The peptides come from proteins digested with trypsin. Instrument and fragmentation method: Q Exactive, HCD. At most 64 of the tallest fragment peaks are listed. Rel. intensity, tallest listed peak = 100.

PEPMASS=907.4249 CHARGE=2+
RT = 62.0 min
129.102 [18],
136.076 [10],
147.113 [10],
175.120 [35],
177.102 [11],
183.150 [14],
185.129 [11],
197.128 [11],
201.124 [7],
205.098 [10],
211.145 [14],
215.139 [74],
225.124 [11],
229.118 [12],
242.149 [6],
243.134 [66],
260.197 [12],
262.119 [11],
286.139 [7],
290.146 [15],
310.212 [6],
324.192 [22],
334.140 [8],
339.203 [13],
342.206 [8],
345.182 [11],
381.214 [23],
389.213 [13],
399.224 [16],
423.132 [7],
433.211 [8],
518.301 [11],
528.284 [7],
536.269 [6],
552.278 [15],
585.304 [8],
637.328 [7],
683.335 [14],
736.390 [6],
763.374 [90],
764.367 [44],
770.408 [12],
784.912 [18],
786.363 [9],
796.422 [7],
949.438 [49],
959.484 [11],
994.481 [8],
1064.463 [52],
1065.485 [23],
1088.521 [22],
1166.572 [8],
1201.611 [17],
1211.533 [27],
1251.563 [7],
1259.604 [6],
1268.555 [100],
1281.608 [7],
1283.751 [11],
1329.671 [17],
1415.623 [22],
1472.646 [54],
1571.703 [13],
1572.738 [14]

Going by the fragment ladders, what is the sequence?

Given a precursor m/z of 907.4249 and a charge of 2+, the neutral mass equals 1812.835 Da.

y series, reading in from the C-terminus, initial value water plus a proton (19.018):
y1 175.120: +156.102 = R
y2 290.146: +115.026 = D
y3 389.213: +99.067 = V
y4 552.278: +163.065 = Y
y6 763.374: +211.096 = possibly N + P (order not shown)
y 949.438: +186.064 = possibly W, or A + D, or E + G (order not shown)
y 1064.463: +115.025 = possibly D
y 1211.533: +147.070 = F
y 1268.555: +57.022 = G
y 1415.623: +147.068 = F
y 1472.646: +57.023 = G
y 1571.703: +99.057 = V
From the final y ion to the full peptide (MH+): 242.14 = possibly E + L/I, or K + N (order not shown)

b ladder, read from the N-terminal end, beginning with a proton (1.007):
b2 243.134: +242.127 = possibly E + L/I, or K + N (order not shown)
b3 342.206: +99.072 = V
b4 399.224: +57.018 = G

Combined: (242.127 Da)VGFGF(115.025 Da)(186.064 Da)(211.096 Da)YVDR. These steps give only the mass of each gap.

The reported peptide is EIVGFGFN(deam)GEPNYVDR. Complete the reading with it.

The gap of 242.127 is EI, calculated 242.127.
The gap of 115.025 is N(deam), calculated 115.027.
The gap of 186.064 is GE, calculated 186.064.
The gap of 211.096 is PN, calculated 211.096.
Total: 1812.832 Da calculated, 1812.835 Da from the precursor.

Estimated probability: 99%
Peak identities:
m/z 136.076: Y immonium
m/z 175.120: y1
m/z 177.102: int GF-CO
m/z 205.098: int GF
m/z 215.139: a2
m/z 225.124: b2-H2O
m/z 243.134: b2
m/z 262.119: int GFG
m/z 290.146: y2
m/z 324.192: b3-H2O
m/z 342.206: b3
m/z 381.214: b4-H2O
m/z 389.213: y3
m/z 399.224: b4
m/z 528.284: b5-H2O
m/z 552.278: y4
m/z 585.304: b6-H2O
m/z 763.374: y6
m/z 786.363: y14++
m/z 949.438: y8
m/z 1064.463: y9
m/z 1211.533: y10
m/z 1268.555: y11
m/z 1415.623: y12
m/z 1472.646: y13
m/z 1571.703: y14